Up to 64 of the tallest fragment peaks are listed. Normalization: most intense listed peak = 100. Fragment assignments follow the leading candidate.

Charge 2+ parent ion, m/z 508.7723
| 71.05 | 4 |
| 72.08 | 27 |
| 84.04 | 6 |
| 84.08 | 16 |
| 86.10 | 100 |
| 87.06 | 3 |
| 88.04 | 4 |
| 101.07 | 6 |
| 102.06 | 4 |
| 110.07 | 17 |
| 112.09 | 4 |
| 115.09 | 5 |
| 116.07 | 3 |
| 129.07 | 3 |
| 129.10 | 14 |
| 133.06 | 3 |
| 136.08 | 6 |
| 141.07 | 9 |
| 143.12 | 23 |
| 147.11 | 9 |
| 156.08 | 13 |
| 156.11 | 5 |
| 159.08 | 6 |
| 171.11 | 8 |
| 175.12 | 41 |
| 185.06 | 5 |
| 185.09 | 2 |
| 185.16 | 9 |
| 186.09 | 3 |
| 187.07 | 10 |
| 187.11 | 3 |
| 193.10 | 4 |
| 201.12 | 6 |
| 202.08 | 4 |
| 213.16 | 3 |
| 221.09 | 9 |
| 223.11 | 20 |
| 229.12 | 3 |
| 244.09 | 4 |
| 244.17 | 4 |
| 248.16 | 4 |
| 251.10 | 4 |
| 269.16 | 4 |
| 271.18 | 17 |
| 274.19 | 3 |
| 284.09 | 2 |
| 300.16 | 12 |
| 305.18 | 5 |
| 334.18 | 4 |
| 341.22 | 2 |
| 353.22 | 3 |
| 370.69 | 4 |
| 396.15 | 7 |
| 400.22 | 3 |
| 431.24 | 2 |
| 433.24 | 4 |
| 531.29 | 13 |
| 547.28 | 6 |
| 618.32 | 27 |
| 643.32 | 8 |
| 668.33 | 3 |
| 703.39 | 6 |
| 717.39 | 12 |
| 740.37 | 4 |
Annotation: 72.08: Imm-V, 84.04: Imm-Q-NH3, 84.08: Imm-K-NH3, 86.10: Imm-L/I, 87.06: Imm-N, 88.04: Imm-D, 101.07: Imm-Q, 129.10: y1-H2O+, 147.11: y1+, 159.08: a2+, 187.07: b2+, 248.16: y2+, 300.16: b3+, 305.18: y3+, 433.24: y4+, 547.28: y5+, 618.32: y6+, 717.39: y7+
Match: ADLVANQGTK (prob. 99%)
Modifications: none
Formula: C42H73N13O16
Monoisotopic mass: 1015.5298 Da
Protein match: Ribosome-binding protein 1 (RRBP1, Q28298)
Location: 672-681
Observed mass: 1015.530 Da

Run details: Taxon: Canis lupus familiaris. Sample details: strain: adipose-derived mesenchymal stem cells; material: secretome (conditioned culture medium); health: healthy donor; medium: serum-free DMEM low glucose, 48 h; extract: TCA/deoxycholate protein precipitation, trypsin digest. The enzyme used for digestion was trypsin. Analysis was carried out on Q Exactive Plus.